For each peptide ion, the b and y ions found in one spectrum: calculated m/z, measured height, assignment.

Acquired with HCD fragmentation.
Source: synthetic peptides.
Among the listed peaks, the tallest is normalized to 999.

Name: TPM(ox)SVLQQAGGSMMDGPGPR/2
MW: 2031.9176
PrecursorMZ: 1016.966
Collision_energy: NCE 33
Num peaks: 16
175.12 117 y1+
199.11 87 b2+
426.25 120 y4+
433.18 119 b4+
483.27 999 y5+
532.24 71 b5+
645.33 123 b6+
729.33 65 y7+
1004.43 65 y10+
1061.45 482 y11+
1132.49 431 y12+
1260.55 246 y13+
1388.60 225 y14+
1501.69 346 y15+
1600.76 86 y16+
1687.79 66 y17+

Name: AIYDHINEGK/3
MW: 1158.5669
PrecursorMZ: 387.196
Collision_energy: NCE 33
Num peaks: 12
147.11 480 y1+
185.13 200 b2+
204.13 999 y2+
333.18 200 y3+
349.19 929 y6++
406.70 390 y7++
447.22 869 y4+
488.23 320 y8++
560.30 869 y5+
697.36 450 y6+
812.39 340 y7+
975.45 50 y8+

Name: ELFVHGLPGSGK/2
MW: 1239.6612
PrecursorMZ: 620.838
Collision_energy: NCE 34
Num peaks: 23
147.11 90 y1+
204.13 138 y2+
243.13 440 b2+
291.17 97 y3+
308.18 96 y7++
348.19 73 y4+
376.71 483 y8++
390.20 243 b3+
426.24 98 y9++
445.24 999 y5+
489.27 27 b4+
499.77 126 y10++
556.32 42 y11++
558.32 78 y6+
615.35 453 y7+
626.33 59 b5+
683.35 114 b6+
752.40 559 y8+
796.44 118 b7+
851.47 167 y9+
950.51 10 b9+
998.54 107 y10+
1094.56 16 b11+

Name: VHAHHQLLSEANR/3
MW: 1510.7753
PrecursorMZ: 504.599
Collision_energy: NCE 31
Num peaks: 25
175.12 143 y1+
237.13 488 b2+
289.16 48 y2+
291.65 71 b5++
308.17 107 b3+
355.68 939 b6++
360.20 166 y3+
412.22 559 b7++
445.23 143 b4+
465.75 48 y8++
468.76 131 b8++
489.24 178 y4+
534.28 416 y9++
576.27 999 y5+
582.29 190 b5+
602.81 178 y10++
612.32 36 b11++
638.33 630 y11++
689.36 761 y6+
706.86 155 y12++
710.35 95 b6+
802.44 440 y7+
823.43 36 b7+
930.50 166 y8+
1067.56 71 y9+

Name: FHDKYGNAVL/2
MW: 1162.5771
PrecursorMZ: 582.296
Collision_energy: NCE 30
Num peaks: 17
132.10 296 y1+
231.17 308 y2+
285.13 999 b2+
400.16 197 b3+
431.70 86 b7++
467.21 913 b8++
508.76 518 y9++
516.75 530 b9++
528.26 74 b4+
636.34 12 y6+
691.32 74 b5+
748.34 173 b6+
764.43 49 y7+
862.38 86 b7+
879.46 308 y8+
933.42 530 b8+
1032.49 74 b9+

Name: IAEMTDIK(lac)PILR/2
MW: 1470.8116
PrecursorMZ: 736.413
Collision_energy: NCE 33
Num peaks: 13
175.12 351 y1+
185.13 999 b2+
288.20 111 y2+
314.17 300 b3+
498.34 630 y4+
661.29 58 b6+
698.46 501 y5+
811.54 440 y6+
926.57 481 y7+
1027.61 890 y8+
1158.66 480 y9+
1287.70 250 y10+
1358.73 152 y11+

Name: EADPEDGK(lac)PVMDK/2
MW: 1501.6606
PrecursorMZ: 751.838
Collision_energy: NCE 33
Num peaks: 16
147.11 231 y1+
201.09 86 b2+
262.14 226 y2+
316.11 51 b3+
393.18 281 y3+
492.25 76 y4+
589.30 999 y5+
594.28 564 y10++
651.80 38 y11++
789.42 58 y6+
846.44 304 y7+
914.37 79 b8+
961.47 393 y8+
1090.51 218 y9+
1187.56 342 y10+
1302.59 58 y11+

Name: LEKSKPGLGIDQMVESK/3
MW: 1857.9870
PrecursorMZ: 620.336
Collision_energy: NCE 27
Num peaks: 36
147.11 160 y1+
234.14 290 y2+
243.13 290 b2+
363.19 90 y3+
371.23 40 b3+
418.69 20 y7++
427.26 50 b8++
455.77 30 b9++
458.26 20 b4+
462.26 50 y4+
475.24 20 y8++
512.31 30 b10++
569.83 100 b11++
586.36 40 b5+
588.80 10 y11++
593.30 80 y5+
633.86 50 b12++
637.33 210 y12++
699.38 80 b13++
701.37 80 y13++
721.35 160 y6+
740.43 60 b7+
744.89 320 y14++
748.91 70 b14++
808.94 999 y15++
813.43 190 b15++
836.38 260 y7+
853.51 30 b8+
856.95 30 b16++
873.46 220 y16++
910.54 70 b9+
949.47 30 y8+
1006.49 120 y9+
1023.62 20 b10+
1176.59 20 y11+
1273.65 100 y12+

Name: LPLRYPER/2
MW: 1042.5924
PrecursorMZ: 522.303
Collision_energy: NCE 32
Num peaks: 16
175.12 999 y1+
211.14 133 b2+
304.16 10 y2+
324.23 10 b3+
360.69 51 y5++
401.21 122 y3+
417.24 51 y6++
435.25 51 b7++
465.76 336 y7++
480.33 122 b4+
564.28 255 y4+
643.39 61 b5+
740.45 10 b6+
833.46 20 y6+
869.49 652 b7+
930.52 10 y7+

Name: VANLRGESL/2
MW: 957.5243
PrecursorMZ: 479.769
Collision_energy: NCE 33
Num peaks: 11
132.10 110 y1+
171.11 220 b2+
219.13 130 y2+
285.16 50 b3+
554.34 30 b5+
561.30 100 y5+
674.38 170 y6+
740.40 170 b7+
788.43 999 y7+
827.44 120 b8+
859.46 799 y8+

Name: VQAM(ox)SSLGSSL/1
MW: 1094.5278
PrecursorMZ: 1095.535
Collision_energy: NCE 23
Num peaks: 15
228.13 40 b2+
299.17 50 b3+
363.19 20 y4+
446.21 370 b4+
476.27 50 y5+
533.24 260 b5+
620.27 370 b6+
650.34 220 y7+
733.35 999 b7+
790.38 509 b8+
797.37 230 y8+
868.41 729 y9+
877.41 649 b9+
964.44 460 b10+
996.47 60 y10+

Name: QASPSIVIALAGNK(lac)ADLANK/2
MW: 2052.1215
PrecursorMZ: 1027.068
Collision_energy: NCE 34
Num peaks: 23
147.11 193 y1+
200.10 552 b2+
261.16 357 y2+
287.14 445 b3+
332.19 319 y3+
445.28 483 y4+
471.22 91 b5+
560.30 412 y5+
584.30 134 b6+
631.34 349 y6+
683.37 153 b7+
796.46 54 b8+
831.46 190 y7+
867.49 93 b9+
945.50 210 y8+
1002.52 989 y9+
1073.56 972 y10+
1186.64 776 y11+
1257.68 999 y12+
1370.76 793 y13+
1469.83 509 y14+
1669.95 53 y16+
1767.00 139 y17+

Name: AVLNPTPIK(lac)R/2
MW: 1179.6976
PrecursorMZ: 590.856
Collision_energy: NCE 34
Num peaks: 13
171.11 410 b2+
175.12 101 y1+
284.20 87 b3+
343.71 16 y5++
375.24 33 y2+
392.24 159 y6++
398.24 31 b4+
449.26 10 y7++
585.37 391 y4+
686.42 107 y5+
783.47 999 y6+
897.52 289 y7+
1010.60 106 y8+